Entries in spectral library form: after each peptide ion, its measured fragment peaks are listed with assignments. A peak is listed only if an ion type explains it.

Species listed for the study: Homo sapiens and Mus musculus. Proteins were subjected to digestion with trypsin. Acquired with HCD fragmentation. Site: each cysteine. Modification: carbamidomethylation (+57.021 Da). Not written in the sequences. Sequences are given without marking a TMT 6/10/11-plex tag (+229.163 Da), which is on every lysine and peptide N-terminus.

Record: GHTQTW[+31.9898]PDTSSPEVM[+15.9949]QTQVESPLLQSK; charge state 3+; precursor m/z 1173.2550
185.091 [0.14] = internal SP / 199.107 [0.12] = internal PE-CO / 211.144 [0.13] = internal PL / 212.103 [0.12] = internal TQ-H2O / 213.087 [0.14] = internal PD / 227.102 [0.40] = internal PE / 230.112 [0.17] = internal TQ / 230.169 [0.54] = cleaved tag / 276.100 [0.23] = internal M[+15.9949]Q / 296.123 [0.15] = internal PDT-H2O /
298.174 [0.16] = internal SPL / 314.132 [0.17] = internal PDT / 326.170 [0.31] = internal PEV / 359.137 [0.13] = internal M[+15.9949]QT-H2O / 376.275 [0.49] = y1 / 377.149 [0.11] = internal M[+15.9949]QT / 396.254 [0.13] = a2 / 424.250 [0.30] = b2 / 463.306 [0.79] = y2 / 473.204 [0.11] = internal PEVM[+15.9949] /
478.229 [0.11] = b6-NH3²⁺ / 486.740 [0.11] = b6²⁺ / 525.300 [0.24] = b3 / 573.349 [0.10] = y3-H2O / 574.338 [0.16] = y3-NH3 / 591.365 [0.73] = y3 / 592.779 [0.12] = b8²⁺ / 601.262 [0.11] = internal PEVM[+15.9949]Q / 643.312 [0.15] = b9²⁺ / 653.355 [0.37] = b4 /
704.450 [0.47] = y4 / 721.334 [0.14] = b11-H2O²⁺ / 754.405 [0.22] = b5 / 817.522 [0.12] = y5 / 843.383 [0.15] = b13²⁺ / 914.585 [1.00] = y6 / 944.475 [0.20] = a6 / 945.478 [0.21] = a6 13C / 954.450 [0.14] = b6-H2O / 972.469 [0.97] = b6 /
1001.618 [0.57] = y7 / 1130.652 [0.60] = y8 / 1184.544 [0.41] = b8 / 1229.720 [0.24] = y9 / 1285.600 [0.11] = b9 / 1372.624 [0.12] = b10 / 1373.635 [0.13] = b10 13C / 1441.657 [0.22] = b11-H2O / 1442.632 [0.23] = b11-NH3 / 1685.740 [0.13] = b13
Match confidence: fairly high

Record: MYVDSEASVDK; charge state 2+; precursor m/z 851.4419
136.076 [0.03] = Imm-Y / 230.170 [1.00] = cleaved tag / 288.119 [0.01] = internal SEA / 333.216 [0.23] = a1 / 359.249 [0.01] = y1-NH3 / 361.211 [0.44] = b1 / 376.275 [0.60] = y1 / 378.165 [0.02] = internal YVD / 403.146 [0.02] = internal DSEA / 491.302 [0.15] = y2 /
496.279 [0.13] = a2 / 524.274 [0.35] = b2 / 590.370 [0.07] = y3 / 595.347 [0.06] = a3 / 623.342 [0.13] = b3 / 677.402 [0.12] = y4 / 738.368 [0.36] = b4 / 748.440 [0.12] = y5 / 797.401 [0.02] = a5 / 807.388 [0.02] = b5-H2O /
825.399 [0.09] = b5 / 842.436 [0.02] = precursor-H2O²⁺ / 877.478 [0.03] = y6 / 926.448 [0.07] = a6 / 936.432 [0.02] = b6-H2O / 946.499 [0.01] = y7-H2O / 954.442 [0.16] = b6 / 964.513 [0.17] = y7 / 997.480 [0.02] = a7 / 1025.479 [0.10] = b7 /
1079.536 [0.09] = y8 / 1084.510 [0.02] = a8 / 1094.500 [0.04] = b8-H2O / 1112.510 [0.07] = b8 / 1178.607 [0.06] = y9 / 1193.567 [0.03] = b9-H2O / 1211.586 [0.01] = b9 / 1326.603 [0.09] = b10 / 1341.672 [0.06] = y10
Match confidence: high

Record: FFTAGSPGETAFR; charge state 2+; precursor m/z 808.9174
120.080 [0.09] = Imm-F / 155.081 [0.04] = internal PG / 158.092 [0.06] = y1-NH3 / 173.091 [0.03] = internal TA / 175.118 [0.32] = y1 / 230.169 [1.00] = cleaved tag / 284.123 [0.16] = internal PGE / 305.160 [0.16] = y2-NH3 / 322.186 [0.06] = y2 / 349.243 [0.29] = a1 /
377.237 [0.44] = b1 / 385.171 [0.06] = internal PGET / 393.224 [0.07] = y3 / 456.208 [0.05] = internal PGETA / 494.271 [0.24] = y4 / 496.310 [0.12] = a2 / 524.305 [0.25] = b2 / 597.355 [0.06] = a3 / 625.353 [0.22] = b3 / 696.389 [0.11] = b4 /
753.409 [0.19] = b5 / 760.363 [0.10] = y7-NH3 / 777.386 [0.19] = y7 / 799.911 [0.09] = precursor-H2O²⁺ / 812.445 [0.15] = a6 / 822.430 [0.07] = b6-H2O / 840.441 [0.40] = b6 / 864.419 [0.07] = y8 / 921.439 [0.16] = y9 / 992.474 [0.19] = y10 /
994.512 [0.05] = b8 / 1093.520 [0.24] = y11 / 1123.557 [0.11] = b9 / 1224.601 [0.04] = b10 / 1240.589 [0.36] = y12
Match confidence: high

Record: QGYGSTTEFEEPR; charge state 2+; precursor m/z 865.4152
112.086 [0.03] = Imm-R-NH3 / 120.080 [0.07] = Imm-F / 136.074 [0.03] = Imm-Y / 158.091 [0.08] = y1-NH3 / 175.118 [0.24] = y1 / 230.169 [0.51] = cleaved tag / 255.144 [0.32] = y2-NH3 / 272.170 [1.00] = y2 / 330.232 [0.17] = a1 / 358.227 [0.24] = b1 /
401.215 [0.08] = y3 / 406.161 [0.05] = internal EFE / 415.247 [0.12] = b2 / 550.317 [0.11] = a3 / 578.314 [0.11] = b3 / 635.332 [0.10] = b4 / 677.321 [0.08] = y5 / 722.367 [0.07] = b5 / 806.359 [0.05] = y6 / 807.356 [0.05] = y6 13C /
823.415 [0.05] = b6 / 907.434 [0.07] = b7-NH3 / 1053.509 [0.09] = b8
Match confidence: high

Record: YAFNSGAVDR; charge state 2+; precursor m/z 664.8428
112.087 [0.04] = Imm-R-NH3 / 158.092 [0.10] = y1-NH3 / 175.118 [0.79] = y1 / 230.170 [1.00] = cleaved tag / 273.119 [0.11] = y2-NH3 / 290.144 [0.06] = y2 / 330.142 [0.03] = internal NSGA / 365.238 [0.15] = a1 / 372.187 [0.05] = y3-NH3 / 389.212 [0.03] = y3 /
393.233 [0.26] = b1 / 436.275 [0.06] = a2 / 464.270 [0.22] = b2 / 583.345 [0.03] = a3 / 604.303 [0.09] = y6 / 611.339 [0.12] = b3 / 718.346 [0.09] = y7 / 725.380 [0.10] = b4 / 812.410 [0.04] = b5 / 865.414 [0.16] = y8 /
869.434 [0.15] = b6 / 912.476 [0.06] = a7 / 936.448 [0.26] = y9 / 940.469 [0.24] = b7 / 1154.562 [0.19] = b9
Match confidence: high